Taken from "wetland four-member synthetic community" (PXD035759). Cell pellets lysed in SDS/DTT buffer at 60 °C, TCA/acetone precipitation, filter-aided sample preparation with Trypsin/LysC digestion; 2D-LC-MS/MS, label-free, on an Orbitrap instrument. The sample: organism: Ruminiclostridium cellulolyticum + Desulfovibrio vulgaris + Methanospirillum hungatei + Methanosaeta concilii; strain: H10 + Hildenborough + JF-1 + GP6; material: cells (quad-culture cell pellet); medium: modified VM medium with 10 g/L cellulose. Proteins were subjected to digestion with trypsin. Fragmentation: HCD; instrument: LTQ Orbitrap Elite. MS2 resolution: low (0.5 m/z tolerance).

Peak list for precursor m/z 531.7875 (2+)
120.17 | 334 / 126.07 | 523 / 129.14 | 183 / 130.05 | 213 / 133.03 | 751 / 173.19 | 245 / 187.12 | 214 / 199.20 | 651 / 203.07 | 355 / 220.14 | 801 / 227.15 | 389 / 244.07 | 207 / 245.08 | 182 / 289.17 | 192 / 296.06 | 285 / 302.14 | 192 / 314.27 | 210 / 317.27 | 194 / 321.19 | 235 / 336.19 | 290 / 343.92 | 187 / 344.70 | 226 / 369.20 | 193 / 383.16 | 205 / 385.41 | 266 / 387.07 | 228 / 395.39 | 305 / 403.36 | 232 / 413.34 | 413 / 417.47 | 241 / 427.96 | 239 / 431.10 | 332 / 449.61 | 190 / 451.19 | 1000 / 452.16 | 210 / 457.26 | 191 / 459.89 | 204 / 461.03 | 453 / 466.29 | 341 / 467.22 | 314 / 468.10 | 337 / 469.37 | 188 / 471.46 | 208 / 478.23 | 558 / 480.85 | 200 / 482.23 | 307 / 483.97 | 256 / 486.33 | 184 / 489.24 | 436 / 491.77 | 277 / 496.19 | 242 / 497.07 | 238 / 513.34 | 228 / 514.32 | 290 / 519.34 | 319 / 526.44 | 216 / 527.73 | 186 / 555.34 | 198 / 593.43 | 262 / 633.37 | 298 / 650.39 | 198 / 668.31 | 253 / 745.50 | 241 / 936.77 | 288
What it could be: {"ILSVLTDTSN": 0.99}
Modified residues: none | Precursor mass error: -0.0 ppm | Matched intensity: 25% | Backbone bonds with an ion: 7 of 9 | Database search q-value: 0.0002 | Organism: Ruminiclostridium cellulolyticum | Precursor neutral mass: 1061.560 Da | Stretches of unproven order: T6-D7
Ion assignments: y1+ = 133.03 | a2+ = 199.20 | y2+ = 220.14 | b2+ = 227.15 | b3-H2O+ = 296.06 | b3+ = 314.27 | y3+ = 321.19 | a4+ = 385.41 | b4-H2O+ = 395.39 | b4+ = 413.34 | b5+ = 526.44 | y6+ = 650.39